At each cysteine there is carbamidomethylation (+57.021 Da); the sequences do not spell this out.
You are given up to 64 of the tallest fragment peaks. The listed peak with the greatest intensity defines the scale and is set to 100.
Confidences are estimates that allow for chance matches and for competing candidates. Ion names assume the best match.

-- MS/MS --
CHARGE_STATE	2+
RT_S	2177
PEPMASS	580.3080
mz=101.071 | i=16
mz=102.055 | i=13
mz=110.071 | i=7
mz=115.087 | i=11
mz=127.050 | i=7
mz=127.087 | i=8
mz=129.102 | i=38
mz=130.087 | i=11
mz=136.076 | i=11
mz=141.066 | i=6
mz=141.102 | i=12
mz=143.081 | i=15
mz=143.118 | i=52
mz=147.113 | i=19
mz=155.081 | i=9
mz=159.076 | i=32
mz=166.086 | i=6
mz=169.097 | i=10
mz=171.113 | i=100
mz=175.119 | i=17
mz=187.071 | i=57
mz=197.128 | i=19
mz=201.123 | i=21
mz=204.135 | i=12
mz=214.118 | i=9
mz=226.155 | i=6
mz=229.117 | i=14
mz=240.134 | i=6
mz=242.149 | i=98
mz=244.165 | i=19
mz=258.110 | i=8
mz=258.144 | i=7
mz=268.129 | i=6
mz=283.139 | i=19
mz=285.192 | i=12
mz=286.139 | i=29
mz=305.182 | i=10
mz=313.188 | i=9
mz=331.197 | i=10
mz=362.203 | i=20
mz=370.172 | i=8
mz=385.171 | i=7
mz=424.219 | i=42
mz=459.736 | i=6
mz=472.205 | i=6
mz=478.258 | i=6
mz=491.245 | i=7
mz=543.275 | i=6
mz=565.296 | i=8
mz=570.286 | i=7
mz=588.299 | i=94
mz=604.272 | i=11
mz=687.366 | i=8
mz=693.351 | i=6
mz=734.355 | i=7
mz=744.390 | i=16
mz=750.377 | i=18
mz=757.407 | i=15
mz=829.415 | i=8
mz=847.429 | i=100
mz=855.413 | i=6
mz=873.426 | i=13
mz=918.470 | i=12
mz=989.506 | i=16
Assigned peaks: y1 +K at 147.113, y2 +P at 244.165, y3 +S at 331.197, y5 +SF at 565.296, y6 +Q at 693.351, y7 +G at 750.377, y8 +P at 847.429, y8^2 at 424.219, y9 +A at 918.470, y9^2 at 459.736, y10 +A at 989.506, b2 +VA at 171.113, b3 +A at 242.149, b4 +A at 313.188, b9 at 829.415, y1-18 at 129.102, y1-17 at 130.087, y2-18 at 226.155, a2 at 143.118, a4 at 285.192, AA-28 internal at 115.087, PG-28 internal at 127.087, AP-28 internal at 141.102, AA internal at 143.081, PG internal at 155.081, AP internal at 169.097, AAA internal at 214.118, AAP internal at 240.134, PGQ internal at 283.139, PGQS internal at 370.172, PGQSFS internal at 604.272, immonium Q at 101.071
Ranked matches:
* VAAAPGQSFSPK: confident, 99%
Elemental formula: C52H82N14O16
Precursor error: -1.6 ppm
Bond coverage: 9 of 11
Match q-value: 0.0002
Species: Chlorella vulgaris
Stretches of unproven order: V1-A2, S8-F9

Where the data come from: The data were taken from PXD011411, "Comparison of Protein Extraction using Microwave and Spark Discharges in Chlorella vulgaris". Sample: Chlorella vulgaris. Pellets bead-homogenised in TRIS/NaCl/TCEP buffer with CHAPS rinse; acetone precipitation, TCEP reduction, iodoacetamide alkylation, trypsin digestion, C18 stage-tip desalting; nano-LC reversed-phase C18 245 min gradient on Q Exactive, DDA Top10 HCD, label-free. The sample: material: whole cells; treatment: spark discharge; extract: pellet; time: directly processed. The protease here was trypsin. The instrument in this experiment was Q Exactive; ions were fragmented by HCD.